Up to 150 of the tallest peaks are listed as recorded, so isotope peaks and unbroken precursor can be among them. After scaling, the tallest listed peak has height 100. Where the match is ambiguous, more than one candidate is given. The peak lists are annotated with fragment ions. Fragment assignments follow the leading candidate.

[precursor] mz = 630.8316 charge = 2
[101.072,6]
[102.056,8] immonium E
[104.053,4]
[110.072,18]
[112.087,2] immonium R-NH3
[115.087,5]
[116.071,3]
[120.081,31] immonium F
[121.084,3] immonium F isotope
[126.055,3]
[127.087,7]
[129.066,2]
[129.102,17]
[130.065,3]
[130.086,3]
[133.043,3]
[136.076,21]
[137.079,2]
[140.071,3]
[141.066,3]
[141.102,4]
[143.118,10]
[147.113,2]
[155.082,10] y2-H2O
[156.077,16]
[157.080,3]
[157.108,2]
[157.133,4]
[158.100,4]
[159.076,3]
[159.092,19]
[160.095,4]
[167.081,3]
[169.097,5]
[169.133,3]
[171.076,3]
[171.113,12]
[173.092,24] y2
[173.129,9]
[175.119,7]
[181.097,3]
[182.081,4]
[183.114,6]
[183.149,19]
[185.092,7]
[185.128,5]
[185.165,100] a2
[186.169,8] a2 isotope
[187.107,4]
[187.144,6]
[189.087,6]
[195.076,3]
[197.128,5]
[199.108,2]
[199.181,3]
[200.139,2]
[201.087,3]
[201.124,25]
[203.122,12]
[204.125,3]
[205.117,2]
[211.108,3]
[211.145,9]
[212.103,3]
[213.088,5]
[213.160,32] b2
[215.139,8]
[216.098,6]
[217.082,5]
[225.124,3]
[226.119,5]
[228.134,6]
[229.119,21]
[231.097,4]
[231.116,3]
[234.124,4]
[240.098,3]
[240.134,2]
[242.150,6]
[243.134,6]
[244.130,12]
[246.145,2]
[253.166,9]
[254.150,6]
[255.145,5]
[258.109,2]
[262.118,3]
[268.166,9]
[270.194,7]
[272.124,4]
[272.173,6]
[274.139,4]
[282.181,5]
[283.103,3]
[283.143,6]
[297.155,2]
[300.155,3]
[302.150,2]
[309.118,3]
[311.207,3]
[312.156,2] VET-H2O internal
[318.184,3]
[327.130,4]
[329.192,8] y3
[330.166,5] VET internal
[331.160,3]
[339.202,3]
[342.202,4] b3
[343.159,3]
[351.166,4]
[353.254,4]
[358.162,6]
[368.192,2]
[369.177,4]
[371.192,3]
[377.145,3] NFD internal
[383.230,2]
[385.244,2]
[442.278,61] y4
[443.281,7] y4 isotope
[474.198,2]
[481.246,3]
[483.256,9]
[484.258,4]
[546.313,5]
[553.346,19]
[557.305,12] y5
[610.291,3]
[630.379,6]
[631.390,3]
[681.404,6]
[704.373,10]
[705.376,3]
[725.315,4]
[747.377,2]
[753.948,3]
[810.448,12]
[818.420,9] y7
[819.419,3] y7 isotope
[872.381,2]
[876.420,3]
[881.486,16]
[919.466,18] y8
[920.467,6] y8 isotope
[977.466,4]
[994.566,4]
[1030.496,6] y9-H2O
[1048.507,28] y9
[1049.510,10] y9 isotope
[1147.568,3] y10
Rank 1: IVETNFDLRPG, 0.99
Modified residues: none
Elemental formula: C56H89N15O18
Intensity explained: 36%
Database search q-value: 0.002

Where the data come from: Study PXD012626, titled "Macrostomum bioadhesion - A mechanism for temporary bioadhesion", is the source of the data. Source organism: Macrostomum lignano. The proteins underwent trypsin digestion. Instrument: Q Exactive (fragmentation by HCD).